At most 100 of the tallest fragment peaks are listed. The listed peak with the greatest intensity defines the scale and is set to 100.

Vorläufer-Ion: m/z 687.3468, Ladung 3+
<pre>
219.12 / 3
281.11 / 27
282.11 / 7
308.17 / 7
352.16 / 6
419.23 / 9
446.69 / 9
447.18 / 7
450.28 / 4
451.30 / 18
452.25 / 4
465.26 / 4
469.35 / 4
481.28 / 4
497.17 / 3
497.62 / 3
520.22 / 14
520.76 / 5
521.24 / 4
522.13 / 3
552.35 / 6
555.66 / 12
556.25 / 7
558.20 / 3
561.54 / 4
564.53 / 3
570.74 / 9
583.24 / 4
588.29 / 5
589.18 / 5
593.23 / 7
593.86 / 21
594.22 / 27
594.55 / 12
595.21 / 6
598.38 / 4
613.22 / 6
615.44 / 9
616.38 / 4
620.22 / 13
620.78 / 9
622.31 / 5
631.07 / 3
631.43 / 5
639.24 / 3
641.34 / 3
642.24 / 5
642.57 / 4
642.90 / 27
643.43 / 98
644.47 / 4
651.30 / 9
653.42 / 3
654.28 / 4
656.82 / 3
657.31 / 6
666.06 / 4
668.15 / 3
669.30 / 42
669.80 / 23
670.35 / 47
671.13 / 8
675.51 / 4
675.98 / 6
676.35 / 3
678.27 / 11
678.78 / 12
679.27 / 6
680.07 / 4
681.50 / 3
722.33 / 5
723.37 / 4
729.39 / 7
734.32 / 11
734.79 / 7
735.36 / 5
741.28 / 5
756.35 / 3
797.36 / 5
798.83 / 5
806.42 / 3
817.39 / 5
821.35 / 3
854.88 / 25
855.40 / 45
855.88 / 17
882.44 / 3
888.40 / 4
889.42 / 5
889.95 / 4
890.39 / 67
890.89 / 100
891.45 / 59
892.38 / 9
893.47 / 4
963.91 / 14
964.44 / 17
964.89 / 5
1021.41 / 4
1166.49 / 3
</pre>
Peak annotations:
281.11: y2 +FD
352.16: y3 +A
465.26: y4 +I
593.23: y5 +Q
722.33: y6 +E
821.35: y7 +V
419.23: b1 +[TMTpro]-N
615.44: b3 +PV
729.39: b4 +N
555.66: b7(2+) +YFA
620.22: b8(2+) +E
670.35: b9(2+) +V
734.32: b10(2+) +E
855.40: b12(2+) +QI
890.89: b13(2+) +A
964.44: b14(2+) +F
616.38: b3 13C
Peptide call: [TMTpro]-NPVNYFAEVEQIAFD, probability 85%
Precursor error: -1.8 ppm | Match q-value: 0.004 | Termini: one end was not made by the enzyme | Residues the ladder does not order: P2-V3, Y5-A7

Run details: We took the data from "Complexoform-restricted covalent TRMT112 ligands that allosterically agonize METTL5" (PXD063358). The sample was prepared from Homo sapiens. Sample conditions: strain: Ramos; material: cells; extract: streptavidin enrichment of probe-labelled proteins (protein-directed ABPP); method: TMT multiplex, MS3, Orbitrap; multiplexed conditions: DMSO or competitors FWG-1A, FWG-1B, FWG-2A, FWG-2B (50 µM, 3 h) followed by alkyne probes FWG-3A, FWG-3B, FWG-4A, FWG-4B (10 µM, 1 h); fraction: 07. Proteolysis was carried out with trypsin. Spectra were acquired by CID fragmentation. Fragments were measured at unit resolution, so match them within 0.5 m/z.